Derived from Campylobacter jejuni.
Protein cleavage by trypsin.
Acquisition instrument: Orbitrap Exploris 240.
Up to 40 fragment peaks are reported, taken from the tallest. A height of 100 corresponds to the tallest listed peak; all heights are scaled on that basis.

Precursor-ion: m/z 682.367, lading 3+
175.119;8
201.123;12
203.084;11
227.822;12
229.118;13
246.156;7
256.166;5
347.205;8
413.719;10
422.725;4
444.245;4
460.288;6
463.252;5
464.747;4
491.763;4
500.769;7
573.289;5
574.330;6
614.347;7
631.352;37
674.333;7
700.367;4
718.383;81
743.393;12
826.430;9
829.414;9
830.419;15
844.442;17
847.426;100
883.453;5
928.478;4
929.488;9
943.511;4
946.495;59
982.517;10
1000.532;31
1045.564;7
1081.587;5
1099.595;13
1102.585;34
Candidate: AVKESVETVGVVESGNLTAR
Certainty: firm
PTMs: none; Chemical formula: C86H149N25O32; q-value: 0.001
Peak labels: 175.119: y1 | 201.123: internal-TV | 229.118: internal-VE | 246.156: y2 | 256.166: internal-VGV | 347.205: y3 | 413.719: b8-H2O^2+ | 422.725: b8^2+ | 444.245: internal-VKES | 460.288: y4 | 463.252: b9-H2O^2+ | 464.747: y9-H2O^2+ | 491.763: b10-H2O^2+ | 500.769: b10^2+ | 574.330: y5 | 614.347: b6 | 631.352: y6 | 700.367: y7-H2O | 718.383: y7 | 743.393: b7 | 826.430: b8-H2O | 829.414: y8-H2O | 844.442: b8 | 847.426: y8 | 928.478: y9-H2O | 929.488: y18-NH3^2+ | 943.511: b9 | 946.495: y9 | 982.517: b10-H2O | 1000.532: b10 | 1045.564: y10 | 1081.587: b11-H2O | 1099.595: b11 | 1102.585: y11